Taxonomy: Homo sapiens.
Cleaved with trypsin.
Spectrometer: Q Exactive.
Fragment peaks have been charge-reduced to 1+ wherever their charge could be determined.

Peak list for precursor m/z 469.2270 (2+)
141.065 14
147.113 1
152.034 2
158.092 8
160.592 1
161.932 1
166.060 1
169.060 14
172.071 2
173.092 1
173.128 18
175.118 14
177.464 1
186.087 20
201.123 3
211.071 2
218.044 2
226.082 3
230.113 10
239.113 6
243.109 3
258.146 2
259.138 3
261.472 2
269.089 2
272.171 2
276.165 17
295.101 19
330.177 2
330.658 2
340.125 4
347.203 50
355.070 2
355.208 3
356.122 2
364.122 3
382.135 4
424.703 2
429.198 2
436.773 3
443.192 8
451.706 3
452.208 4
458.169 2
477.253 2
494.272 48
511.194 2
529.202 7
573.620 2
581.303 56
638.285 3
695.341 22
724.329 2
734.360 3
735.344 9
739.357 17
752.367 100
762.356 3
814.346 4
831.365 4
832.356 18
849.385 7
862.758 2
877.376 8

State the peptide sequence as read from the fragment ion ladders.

The precursor m/z of 469.2270 at charge 2+ translates to a neutral mass of 936.439 Da.

For the y series, read from the C-terminus and start from water plus a proton (19.018):
y1 175.118: +156.100 = R
y2 276.165: +101.047 = T
y3 347.203: +71.038 = A
y4 494.272: +147.069 = F
y5 581.303: +87.031 = S
y6 695.341: +114.038 = N
y7 752.367: +57.026 = G
Beyond the last y ion, up to the whole peptide (MH+): 185.08 = a gap that fits A + N, or G + Q (order open)

b ions read from the N-terminal end; the starting point is a proton (1.007):
b2 186.087: +185.080 = a gap that fits A + N, or G + Q (order open)
b3 243.109: +57.022 = G

Reading, N- to C-terminus: [185.080]GNSFATR (unresolved stretches are given as masses).

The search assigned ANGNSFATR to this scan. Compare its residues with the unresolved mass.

The gap of 185.080 is AN, calculated 185.080.
Total: 936.441 Da calculated, 936.439 Da from the precursor.

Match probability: 99%
What each peak is:
175.118 y1
276.165 y2
347.203 y3
494.272 y4
581.303 y5
695.341 y6
752.367 y7
186.087 b2
243.109 b3
259.138 y2-NH3
330.177 y3-NH3
734.360 y7-H2O
735.344 y7-NH3
849.385 y8-NH3
424.703 y8-H2O++
169.060 b2-NH3
226.082 b3-NH3
340.125 b4-NH3
158.092 a2
172.071 internal NG
173.092 internal AT